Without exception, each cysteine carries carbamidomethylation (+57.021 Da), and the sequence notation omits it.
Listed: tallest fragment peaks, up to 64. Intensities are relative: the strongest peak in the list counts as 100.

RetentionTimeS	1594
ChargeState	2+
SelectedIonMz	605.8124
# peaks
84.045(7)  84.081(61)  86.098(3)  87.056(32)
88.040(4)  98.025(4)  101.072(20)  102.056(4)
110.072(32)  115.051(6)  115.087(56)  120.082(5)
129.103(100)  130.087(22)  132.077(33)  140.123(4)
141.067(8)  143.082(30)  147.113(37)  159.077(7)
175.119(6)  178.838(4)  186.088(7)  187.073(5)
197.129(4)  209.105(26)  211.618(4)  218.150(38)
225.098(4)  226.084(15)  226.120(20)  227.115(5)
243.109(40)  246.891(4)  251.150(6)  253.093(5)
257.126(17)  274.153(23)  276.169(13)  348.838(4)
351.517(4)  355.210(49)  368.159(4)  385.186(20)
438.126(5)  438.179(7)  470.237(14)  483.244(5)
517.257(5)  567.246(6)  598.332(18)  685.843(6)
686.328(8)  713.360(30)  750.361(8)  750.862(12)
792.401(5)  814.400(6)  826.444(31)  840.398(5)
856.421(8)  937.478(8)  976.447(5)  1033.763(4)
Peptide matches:
1) AANQLDKDHAK (near certain)
Modifications: none
Elemental formula: C50H83N17O18
Calculated mass: 1209.6102 Da
Taxon: Homo sapiens
Observed mass: 1209.610 Da
Fragment ions: Q-NH3 immonium 84.045, K-NH3 immonium 84.081, L/I immonium 86.098, N immonium 87.056, D immonium 88.040, Q immonium 101.072, H immonium 110.072, a2 115.087, y1-H2O 129.103, y1-NH3 130.087, b2 143.082, y1 147.113, internal AN 186.088, internal HA 209.105, y2 218.150, internal DH-CO 225.098, internal NQ 243.109, internal DH 253.093, b3 257.126, y3 355.210, b4-NH3 368.159, b4 385.186, y4 470.237, y5 598.332, y6 713.360, y7 826.444, b8 856.421, y8-NH3 937.478, b9-NH3 976.447

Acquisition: In terms of species, the sample is from Homo sapiens. Sample conditions: material: eutopic endometrial stromal cells; method: SILAC spike-in standard, Q Exactive LC-MS/MS. The protease here was trypsin. The experiment used HCD for fragmentation.